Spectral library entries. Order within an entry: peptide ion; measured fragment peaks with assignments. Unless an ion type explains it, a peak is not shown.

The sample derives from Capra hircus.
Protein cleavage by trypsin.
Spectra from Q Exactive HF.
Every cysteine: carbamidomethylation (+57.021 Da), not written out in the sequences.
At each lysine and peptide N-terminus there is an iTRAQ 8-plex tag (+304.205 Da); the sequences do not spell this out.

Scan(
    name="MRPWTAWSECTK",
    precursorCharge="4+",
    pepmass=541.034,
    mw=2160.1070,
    msms=[(102.055,46,"E immonium"),(133.043,48,"C(cam) immonium"),(159.092,100,"W immonium"),(451.315,64,"y1"),(479.766,10,"b5-H2O++"),(488.770,31,"b5++"),(524.287,59,"b6++"),(552.363,29,"y2"),(575.328,8,"b2-NH3"),(617.328,16,"b7++"),(651.837,19,"b8-H2O++"),(660.843,15,"b8++"),(712.389,9,"y3"),(1019.574,20,"a6"),(1047.570,27,"b6")]
)
Confidence in the match: 0.99

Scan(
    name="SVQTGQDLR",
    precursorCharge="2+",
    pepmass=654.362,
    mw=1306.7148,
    msms=[(101.071,6,"Q immonium"),(112.087,4,"R-NH3 immonium"),(158.093,9,"y1-NH3"),(175.119,33,"y1"),(271.177,9,"y2-NH3"),(288.203,100,"y2"),(301.116,4,"internal-GQD"),(386.204,4,"y3-NH3"),(392.241,19,"b1"),(402.163,5,"internal-TGQD"),(463.312,5,"a2"),(473.300,5,"b2-H2O"),(491.308,9,"b2"),(588.313,5,"y5"),(619.369,9,"b3"),(689.358,9,"y6"),(800.388,4,"y7-NH3"),(817.417,9,"y7"),(916.487,11,"y8"),(1003.517,54,"b7-NH3"),(1020.522,11,"b7")]
)
Confidence in the match: 0.99

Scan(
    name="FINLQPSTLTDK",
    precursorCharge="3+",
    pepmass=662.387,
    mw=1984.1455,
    msms=[(101.071,19,"Q immonium"),(157.098,9,"internal-PS-CO"),(167.082,12,"internal-PS-H2O"),(185.093,13,"internal-PS"),(200.140,9,"internal-IN-CO"),(228.134,12,"internal-IN"),(305.210,15,"tag ion"),(424.283,14,"a1"),(451.318,41,"y1"),(452.275,85,"b1"),(565.360,33,"b2"),(566.345,19,"y2"),(667.389,34,"y3"),(679.404,100,"b3"),(764.488,11,"a4"),(780.477,7,"y4"),(792.483,25,"b4"),(881.522,8,"y5"),(892.555,7,"a5"),(920.543,20,"b5"),(1065.606,15,"y7")]
)
Confidence in the match: 0.99

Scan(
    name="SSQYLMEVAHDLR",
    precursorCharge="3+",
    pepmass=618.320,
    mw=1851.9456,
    msms=[(102.055,12,"E immonium"),(104.053,19,"M immonium"),(110.071,34,"H immonium"),(136.076,100,"Y immonium"),(158.093,12,"y1-NH3"),(175.119,80,"y1"),(253.095,12,"internal-HD"),(288.204,65,"y2"),(392.241,19,"b1"),(461.265,12,"b2-H2O"),(579.342,12,"a3"),(589.320,15,"b3-H2O"),(607.333,61,"b3"),(611.327,18,"y5"),(710.396,13,"y6"),(770.394,37,"b4"),(839.439,11,"y7"),(883.483,14,"b5"),(970.482,17,"y8")]
)
Confidence in the match: 0.99

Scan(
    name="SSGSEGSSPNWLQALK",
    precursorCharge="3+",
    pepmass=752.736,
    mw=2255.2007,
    msms=[(101.071,9,"Q immonium"),(159.092,100,"W immonium"),(212.103,38,"internal-PN"),(305.210,17,"tag ion"),(392.241,11,"b1"),(398.181,15,"internal-PNW"),(451.315,54,"y1"),(564.398,30,"y2"),(623.323,10,"b4"),(635.437,26,"y3"),(745.478,7,"y4-H2O"),(746.467,16,"y4-NH3"),(763.491,20,"y4"),(809.389,16,"b6"),(868.420,9,"a7"),(876.579,11,"y5"),(878.416,12,"b7-H2O"),(896.422,17,"b7"),(955.458,11,"a8"),(965.442,26,"b8-H2O"),(983.451,37,"b8"),(1194.550,42,"b10")]
)
Confidence in the match: 0.99